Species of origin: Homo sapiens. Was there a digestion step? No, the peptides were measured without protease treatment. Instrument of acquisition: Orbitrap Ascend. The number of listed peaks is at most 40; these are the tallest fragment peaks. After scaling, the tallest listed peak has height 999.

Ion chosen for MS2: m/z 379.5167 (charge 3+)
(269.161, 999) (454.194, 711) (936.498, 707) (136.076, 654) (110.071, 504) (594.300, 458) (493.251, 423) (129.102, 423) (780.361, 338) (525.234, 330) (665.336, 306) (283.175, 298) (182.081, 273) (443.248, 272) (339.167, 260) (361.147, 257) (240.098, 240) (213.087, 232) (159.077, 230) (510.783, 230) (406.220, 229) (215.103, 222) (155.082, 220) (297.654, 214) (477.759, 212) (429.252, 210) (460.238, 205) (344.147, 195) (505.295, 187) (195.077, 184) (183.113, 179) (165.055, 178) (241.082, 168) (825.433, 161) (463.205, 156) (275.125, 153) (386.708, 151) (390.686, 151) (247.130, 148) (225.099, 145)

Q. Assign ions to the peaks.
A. 110.071 [Imm-H], 215.103 [internal VD], 225.099 [internal SH], 240.098 [b2-H2O], 241.082 [b2-NH3], 247.130 [y4²⁺], 269.161 [y2], 275.125 [internal HH], 297.654 [y5²⁺], 339.167 [b3-H2O], 344.147 [internal EVD], 390.686 [y7²⁺], 406.220 [y3], 454.194 [b4-H2O], 463.205 [internal TSHH], 493.251 [y4], 525.234 [b5-H2O], 594.300 [y5], 665.336 [y6], 780.361 [y7]

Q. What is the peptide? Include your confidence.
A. QEVDATSHHL (0.99)

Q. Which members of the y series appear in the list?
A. y2, y3, y4, y5, y6 and y7.

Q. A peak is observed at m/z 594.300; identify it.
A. Ion y5 is the peak at m/z 594.300: the last 5 residues (TSHHL), charge 1+.

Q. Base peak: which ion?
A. m/z 269.161 is due to y2, that is, the last 2 residues (HL), charge 1+.